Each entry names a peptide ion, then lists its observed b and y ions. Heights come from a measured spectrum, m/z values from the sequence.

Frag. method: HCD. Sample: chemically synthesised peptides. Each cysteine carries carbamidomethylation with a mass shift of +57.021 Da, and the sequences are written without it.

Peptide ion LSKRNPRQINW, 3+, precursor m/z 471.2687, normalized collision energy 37
201.123	4	b2
205.097	18	y1
319.140	3	y2
426.762	32	b7^2
485.319	6	b4
490.791	49	b8^2
547.333	25	b9^2
599.362	8	b5
604.355	100	b10^2
606.341	7	y9^2
649.857	39	y10^2
813.437	2	y6
927.480	2	y7

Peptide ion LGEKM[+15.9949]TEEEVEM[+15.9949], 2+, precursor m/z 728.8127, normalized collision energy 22
166.053	85	y1
171.113	2	b2
295.096	100	y2
300.155	3	b3
394.164	33	y3
428.250	3	b4
467.713	1	b8^2
523.207	14	y4
532.234	22	b9^2
575.286	5	b5
581.768	22	b10^2
643.760	3	y10^2
646.290	43	b11^2
652.249	10	y5
672.271	3	y11^2
676.333	7	b6
781.292	3	y6
805.376	15	b7
882.340	2	y7
934.419	17	b8
1029.375	2	y8
1063.461	33	b9
1157.470	3	y9
1162.530	84	b10
1291.572	40	b11
1343.534	1	y11

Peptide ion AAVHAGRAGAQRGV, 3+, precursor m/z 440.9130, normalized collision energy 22
143.081	9	b2
242.150	6	b3
332.188	3	b7^2
367.706	2	b8^2
379.209	11	b4
396.217	2	b9^2
407.736	1	y8^2
431.736	1	b10^2
436.246	30	y9^2
450.246	6	b5
459.267	1	y4
471.765	72	y10^2
530.305	1	y5
540.294	100	y11^2
587.326	1	y6
589.829	35	y12^2
625.347	5	y13^2
658.363	1	y7

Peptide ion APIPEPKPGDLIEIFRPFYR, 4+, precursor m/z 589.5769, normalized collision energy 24
169.097	14	b2
175.119	1	y1
282.181	10	b3
367.216	1	b7^2
379.234	1	b4
499.782	1	y7^2
501.766	1	b10^2
508.277	1	b5
509.277	1	y12^3
541.628	3	y13^3
558.308	1	b11^2
564.303	1	y8^2
582.303	1	y4
584.326	1	y14^3
605.329	1	b6
614.850	1	b12^2
616.677	10	y15^3
620.846	1	y9^2
659.691	1	y16^3
673.375	1	b18^3
677.388	1	y10^2
692.042	100	y17^3
729.737	12	y18^3
733.424	1	b7
734.901	1	y11^2
735.914	1	b14^2
762.088	2	y19^3
763.412	1	y12^2
811.938	8	y13^2
875.986	1	y14^2
924.512	6	y15^2
989.033	1	y16^2
1037.560	1	y17^2

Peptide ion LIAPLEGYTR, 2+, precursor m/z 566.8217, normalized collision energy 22
175.119	1	y1
227.175	59	b2
276.167	1	y2
298.213	39	b3
369.693	1	y6^2
395.265	1	b4
418.219	81	y7^2
439.230	1	y3
453.738	100	y8^2
496.251	6	y4
508.349	1	b5
510.280	2	y9^2
625.294	5	y5
637.392	2	b6
694.413	1	b7
738.378	4	y6
835.431	71	y7
906.468	58	y8
958.524	1	b9
1019.552	2	y9

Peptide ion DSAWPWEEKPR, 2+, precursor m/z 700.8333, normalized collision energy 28
175.119	1	y1
203.066	1	b2
272.172	5	y2
274.103	8	b3
400.267	4	y3
422.719	2	y6^2
460.183	9	b4
471.246	43	y7^2
529.309	4	y4
557.235	2	b5
564.285	19	y8^2
599.804	3	y9^2
643.320	4	y10^2
658.352	5	y5
844.431	7	y6
872.357	1	b7
941.484	100	y7
1001.400	1	b8
1127.563	5	y8
1198.600	1	y9